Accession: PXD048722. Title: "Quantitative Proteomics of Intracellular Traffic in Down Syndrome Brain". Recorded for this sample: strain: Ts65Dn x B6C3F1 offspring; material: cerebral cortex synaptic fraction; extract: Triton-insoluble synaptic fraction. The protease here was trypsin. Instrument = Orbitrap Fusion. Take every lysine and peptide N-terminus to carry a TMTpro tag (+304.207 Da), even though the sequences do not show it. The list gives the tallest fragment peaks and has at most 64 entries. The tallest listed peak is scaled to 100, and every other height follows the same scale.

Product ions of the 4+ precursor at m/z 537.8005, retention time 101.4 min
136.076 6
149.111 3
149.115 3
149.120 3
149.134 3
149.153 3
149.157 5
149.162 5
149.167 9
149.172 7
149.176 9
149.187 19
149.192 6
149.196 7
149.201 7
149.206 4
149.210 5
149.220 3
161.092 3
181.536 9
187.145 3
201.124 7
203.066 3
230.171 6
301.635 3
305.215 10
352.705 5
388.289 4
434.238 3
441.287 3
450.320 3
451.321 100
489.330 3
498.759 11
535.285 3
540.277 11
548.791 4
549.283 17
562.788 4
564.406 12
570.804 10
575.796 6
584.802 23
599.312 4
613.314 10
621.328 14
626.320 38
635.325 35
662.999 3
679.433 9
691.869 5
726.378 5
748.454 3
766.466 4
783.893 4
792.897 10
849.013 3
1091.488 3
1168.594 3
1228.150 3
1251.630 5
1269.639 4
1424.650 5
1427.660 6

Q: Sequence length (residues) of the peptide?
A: Its length is 13 residues.

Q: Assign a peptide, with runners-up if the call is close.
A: QRDYETATLSDIK
Conf.: 99%

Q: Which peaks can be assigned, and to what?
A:
| m/z | ion |
|---|---|
| 136.076 | imm. Y |
| 201.124 | int. LS |
| 203.066 | int. SD |
| 305.215 | tag ion |
| 352.705 | b3^2 |
| 434.238 | b4^2 |
| 451.321 | y1 |
| 498.759 | b5^2 |
| 540.277 | b6-H2O^2 |
| 549.283 | b6^2 |
| 564.406 | y2 |
| 575.796 | b7-H2O^2 |
| 584.802 | b7^2 |
| 626.320 | b8-H2O^2 |
| 635.325 | b8^2 |
| 679.433 | y3 |
| 691.869 | b9^2 |
| 726.378 | b10-H2O^2 |
| 748.454 | y4-H2O |
| 766.466 | y4 |
| 783.893 | b11-H2O^2 |
| 792.897 | b11^2 |
| 1168.594 | b7 |
| 1251.630 | b8-H2O |
| 1269.639 | b8 |

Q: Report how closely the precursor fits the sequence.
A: That is an error of +0.4 ppm, since the calculated m/z is 537.8003.

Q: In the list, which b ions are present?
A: b3, b4, b5, b6, b7, b8, b9 and b11.

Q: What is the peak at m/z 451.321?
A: Identity of m/z 451.321: y1 - the last residue (K), charge 1+.

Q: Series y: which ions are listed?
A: y1, y2, y3 and y4.